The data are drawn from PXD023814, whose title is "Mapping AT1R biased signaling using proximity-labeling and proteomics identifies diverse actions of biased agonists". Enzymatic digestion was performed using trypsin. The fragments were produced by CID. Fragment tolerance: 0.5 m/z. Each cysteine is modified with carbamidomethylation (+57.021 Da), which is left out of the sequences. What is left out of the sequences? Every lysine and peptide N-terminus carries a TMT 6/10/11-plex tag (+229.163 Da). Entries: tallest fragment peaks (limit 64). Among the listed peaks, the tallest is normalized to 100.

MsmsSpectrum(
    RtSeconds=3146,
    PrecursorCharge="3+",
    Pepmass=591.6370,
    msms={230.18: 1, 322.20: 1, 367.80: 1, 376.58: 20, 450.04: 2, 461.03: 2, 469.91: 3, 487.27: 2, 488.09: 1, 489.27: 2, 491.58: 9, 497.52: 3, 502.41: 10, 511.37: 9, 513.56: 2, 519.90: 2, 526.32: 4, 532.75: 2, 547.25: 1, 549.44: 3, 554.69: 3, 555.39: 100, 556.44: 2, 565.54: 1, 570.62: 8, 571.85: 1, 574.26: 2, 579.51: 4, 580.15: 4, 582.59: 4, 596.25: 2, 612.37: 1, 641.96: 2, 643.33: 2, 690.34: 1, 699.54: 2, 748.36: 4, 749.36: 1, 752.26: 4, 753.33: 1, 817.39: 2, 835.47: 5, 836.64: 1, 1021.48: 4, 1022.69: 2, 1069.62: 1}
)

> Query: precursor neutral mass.
1771.889 Da; that is (m/z − 1.00728) times 3.

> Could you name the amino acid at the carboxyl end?
The residue is lysine (K).

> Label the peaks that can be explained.
y4^2 or y1 (376.58); y5^2 (469.91); y2 (491.58); b6-18^2 (502.41); b6^2 (511.37); y3-18 (574.26); b4 (748.36); b4 iso1 (749.36); y4 (752.26); y4 iso1 (753.33); b5-18 (817.39); b5 (835.47); b5 iso1 (836.64); b6 (1021.48)

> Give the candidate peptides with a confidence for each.
* ELFESWCTDK [0.99]

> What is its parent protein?
Cleavage and polyadenylation specificity factor subunit 3 (CPSF3, Q9UKF6), residues 339 to 348.

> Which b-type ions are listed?
b4, b5 and b6.